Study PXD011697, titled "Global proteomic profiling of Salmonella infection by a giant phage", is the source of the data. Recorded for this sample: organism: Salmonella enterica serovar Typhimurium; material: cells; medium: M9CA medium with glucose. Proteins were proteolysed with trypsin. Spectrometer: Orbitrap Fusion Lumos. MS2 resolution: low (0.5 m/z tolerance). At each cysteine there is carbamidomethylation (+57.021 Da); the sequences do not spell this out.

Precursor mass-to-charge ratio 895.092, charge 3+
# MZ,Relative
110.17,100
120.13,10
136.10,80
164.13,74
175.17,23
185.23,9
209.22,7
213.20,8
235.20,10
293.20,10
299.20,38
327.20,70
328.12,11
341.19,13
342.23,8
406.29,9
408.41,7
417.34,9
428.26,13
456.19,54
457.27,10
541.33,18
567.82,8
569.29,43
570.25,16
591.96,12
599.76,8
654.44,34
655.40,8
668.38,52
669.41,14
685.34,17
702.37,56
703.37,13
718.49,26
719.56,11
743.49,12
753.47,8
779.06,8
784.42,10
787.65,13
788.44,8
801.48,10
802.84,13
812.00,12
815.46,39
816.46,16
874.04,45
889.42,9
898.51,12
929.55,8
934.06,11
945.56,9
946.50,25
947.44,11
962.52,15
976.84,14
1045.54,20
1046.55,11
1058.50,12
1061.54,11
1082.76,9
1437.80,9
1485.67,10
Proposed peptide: YYEIVFM[Oxidation]VHPDQSEQVPGMIER
Confidence: secure
Precursor neutral mass: 2682.254 Da
Labelled peaks: imm(H) at 110.17, imm(F) at 120.13, imm(Y) at 136.10, b2^2+ at 164.13, y1 at 175.17, y3^2+ at 209.22, a2 at 299.20, b2 at 327.20, b6^2+ at 408.41, y3 at 417.34, a3 at 428.26, b3 at 456.19, b3 isotope at 457.27, a4 at 541.33, b4 at 569.29, b4 isotope at 570.25, b9^2+ at 599.76, b5 at 668.38, b5 isotope at 669.41, y6-NH3 at 685.34, y6 at 702.37, y6 isotope at 703.37, y13^2+ or y19^3+ at 743.49, y7-NH3 at 784.42, y7 at 801.48, y14^2+ at 812.00, b6 at 815.46, b6 isotope at 816.46, parent-H2O^3+ at 889.42, y8 at 929.55, b7 at 962.52, y9 or y18^2+ at 1058.50, b8 at 1061.54, y13 at 1485.67